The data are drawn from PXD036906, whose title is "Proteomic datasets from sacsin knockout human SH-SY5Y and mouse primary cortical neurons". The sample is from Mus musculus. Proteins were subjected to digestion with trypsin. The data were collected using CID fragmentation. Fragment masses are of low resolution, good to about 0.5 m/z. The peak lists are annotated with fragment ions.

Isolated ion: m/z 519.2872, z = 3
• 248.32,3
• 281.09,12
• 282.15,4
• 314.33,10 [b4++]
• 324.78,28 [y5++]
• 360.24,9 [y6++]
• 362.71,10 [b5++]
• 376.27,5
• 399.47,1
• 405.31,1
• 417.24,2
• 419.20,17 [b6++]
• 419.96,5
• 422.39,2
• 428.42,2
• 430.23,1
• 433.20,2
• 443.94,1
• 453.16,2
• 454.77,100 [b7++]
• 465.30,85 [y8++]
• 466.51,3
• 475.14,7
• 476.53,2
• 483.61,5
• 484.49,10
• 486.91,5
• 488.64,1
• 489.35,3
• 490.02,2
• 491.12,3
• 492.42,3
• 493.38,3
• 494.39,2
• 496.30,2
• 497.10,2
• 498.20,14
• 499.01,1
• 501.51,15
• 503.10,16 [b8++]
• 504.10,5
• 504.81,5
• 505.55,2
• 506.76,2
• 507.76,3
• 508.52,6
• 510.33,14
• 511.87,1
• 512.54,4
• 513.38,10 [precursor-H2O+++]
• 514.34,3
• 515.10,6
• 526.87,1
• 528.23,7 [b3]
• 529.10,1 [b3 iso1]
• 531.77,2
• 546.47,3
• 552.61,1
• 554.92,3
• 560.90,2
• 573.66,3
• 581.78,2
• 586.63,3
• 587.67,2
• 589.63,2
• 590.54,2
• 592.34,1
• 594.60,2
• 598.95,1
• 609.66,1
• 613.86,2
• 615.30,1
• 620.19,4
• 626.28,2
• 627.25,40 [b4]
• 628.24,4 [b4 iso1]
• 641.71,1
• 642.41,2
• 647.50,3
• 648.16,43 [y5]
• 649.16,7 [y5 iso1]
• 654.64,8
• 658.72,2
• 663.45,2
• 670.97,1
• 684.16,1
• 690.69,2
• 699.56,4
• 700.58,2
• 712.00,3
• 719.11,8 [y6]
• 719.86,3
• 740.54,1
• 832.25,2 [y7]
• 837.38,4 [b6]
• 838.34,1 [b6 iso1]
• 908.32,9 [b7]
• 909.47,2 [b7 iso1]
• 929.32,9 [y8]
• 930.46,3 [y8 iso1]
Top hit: [TMT6plex]-VAQVPLAPEC[Carbamidomethyl]SR - 99%
PTMs: a TMT 6/10/11-plex tag on the N-terminus and carbamidomethylation on C10
Calculated monoisotopic mass: 1554.8391 Da
Mass error: +0.4 ppm
Bond coverage: 6 of 11
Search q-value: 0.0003
From protein: Glypican-1 (Gpc1, Q9QZF2)
Order not shown by the fragments: V1-Q3, E9-R12